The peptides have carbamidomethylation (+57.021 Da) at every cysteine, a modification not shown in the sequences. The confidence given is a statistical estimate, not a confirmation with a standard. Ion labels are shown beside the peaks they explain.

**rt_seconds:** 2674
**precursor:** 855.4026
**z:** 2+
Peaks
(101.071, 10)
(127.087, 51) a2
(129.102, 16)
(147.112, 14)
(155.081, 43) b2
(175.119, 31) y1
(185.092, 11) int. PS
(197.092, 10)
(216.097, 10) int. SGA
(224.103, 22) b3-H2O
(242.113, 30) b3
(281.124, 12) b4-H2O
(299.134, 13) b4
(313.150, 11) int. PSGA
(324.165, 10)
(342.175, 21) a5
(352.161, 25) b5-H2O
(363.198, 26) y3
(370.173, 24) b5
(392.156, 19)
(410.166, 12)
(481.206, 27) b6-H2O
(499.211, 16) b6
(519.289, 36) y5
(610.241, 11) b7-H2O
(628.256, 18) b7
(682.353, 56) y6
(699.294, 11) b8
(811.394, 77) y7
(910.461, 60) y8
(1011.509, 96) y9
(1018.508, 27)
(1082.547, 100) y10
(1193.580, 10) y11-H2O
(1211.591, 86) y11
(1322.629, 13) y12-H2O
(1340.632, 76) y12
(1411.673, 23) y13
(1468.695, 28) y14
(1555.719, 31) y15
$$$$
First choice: GPSGAEEATVEYGVTSR - very strong, 99%
Monoisotopic mass: 1708.7904 Da | Error: +0.1 ppm | Explained intensity: 90% | Cleavages seen: 13 of 16 | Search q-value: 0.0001 | Protein: Plexin-B3 (PLXNB3, Q9ULL4) | Position in protein: 340-356 | Order not shown by the fragments: G1-P2, G13-V14, T15-S16

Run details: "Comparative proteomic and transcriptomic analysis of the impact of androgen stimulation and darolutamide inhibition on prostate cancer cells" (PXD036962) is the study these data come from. Species of origin: Homo sapiens. Proteins were subjected to digestion with trypsin. The mass spectrometer used was Q Exactive Plus, with HCD as the fragmentation method.